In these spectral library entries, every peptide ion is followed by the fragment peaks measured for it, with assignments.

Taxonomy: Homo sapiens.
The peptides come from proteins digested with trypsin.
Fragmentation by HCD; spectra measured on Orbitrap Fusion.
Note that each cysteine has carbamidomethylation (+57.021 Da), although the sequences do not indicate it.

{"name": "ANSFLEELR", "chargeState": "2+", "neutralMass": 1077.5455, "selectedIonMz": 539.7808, "data": [[659.372, 100, "y5"], [893.472, 78, "y7"], [546.289, 51, "y4"], [806.443, 50, "y6"], [670.374, 36], [186.086, 21, "b2"], [288.203, 19, "y2"], [417.244, 19, "y3"], [375.165, 18], [173.447, 17], [621.335, 16], [508.252, 15], [255.108, 14, "b3-H2O"], [175.118, 12, "y1"], [169.060, 12, "b2-NH3"], [273.120, 12, "b3"], [207.112, 11], [178.053, 11], [141.065, 7], [573.328, 6], [260.195, 6], [120.081, 5, "immonium F"], [159.091, 5], [720.406, 5], [395.167, 5], [875.445, 4], [357.156, 4], [201.124, 4], [158.091, 4, "a2"], [480.255, 4], [411.187, 4], [382.207, 4], [141.668, 3]]}
Estimated probability: 99%

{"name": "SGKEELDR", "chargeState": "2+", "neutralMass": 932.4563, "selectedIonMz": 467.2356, "data": [[661.316, 100, "y5"], [733.358, 60], [129.102, 60], [175.119, 41, "y1"], [173.128, 41], [532.273, 38, "y4"], [429.172, 24], [447.182, 21], [643.304, 19, "y5-H2O"], [304.161, 15], [518.263, 15], [403.231, 15, "y3"], [458.238, 14], [186.123, 13, "int GK"], [789.411, 11, "y6"], [390.210, 11], [758.380, 10], [776.392, 9], [402.198, 9, "b4"], [201.124, 8], [395.208, 8, "y6 2+"], [173.449, 8], [158.092, 5, "y1-NH3"], [449.127, 5], [628.342, 4], [423.717, 4, "y7 2+"], [527.290, 4], [646.326, 4], [386.697, 4, "y6-NH3 2+"], [514.264, 4, "y4-H2O"], [431.168, 4], [601.347, 4], [730.396, 3], [531.241, 3, "b5"], [472.304, 3], [671.298, 3], [386.203, 3, "y3-NH3"], [804.391, 3], [290.147, 3, "y2"], [716.330, 3]]}
Estimated probability: 99%